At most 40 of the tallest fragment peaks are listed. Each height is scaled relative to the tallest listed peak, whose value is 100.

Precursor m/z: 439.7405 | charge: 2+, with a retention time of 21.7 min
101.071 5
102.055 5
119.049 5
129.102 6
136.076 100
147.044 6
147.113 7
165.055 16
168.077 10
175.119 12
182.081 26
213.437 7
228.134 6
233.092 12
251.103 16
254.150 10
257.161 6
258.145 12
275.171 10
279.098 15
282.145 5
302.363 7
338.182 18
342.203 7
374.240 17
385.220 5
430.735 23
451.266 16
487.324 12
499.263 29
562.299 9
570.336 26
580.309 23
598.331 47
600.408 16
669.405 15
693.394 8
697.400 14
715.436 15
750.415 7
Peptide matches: {"QGIEIYR": 0.99}
PTMs: none | Monoisotopic mass: 877.4658 Da | Mass error: +0.8 ppm | Matched intensity: 39% | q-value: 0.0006
Peak annotations: 175.119 y1, 338.182 y2, 451.266 y3, 580.309 y4, 693.394 y5, 750.415 y6, 562.299 y4-H2O, 168.077 b2-H2O, 282.145 b3-NH3, 101.071 a1, 430.735 prec-H2O++, 102.055 immonium E, 136.076 immonium Y

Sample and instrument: The sample derives from Legionella pneumophila. Protease for the digest: trypsin. The measurements used Q Exactive as the mass spectrometer and HCD for fragmentation.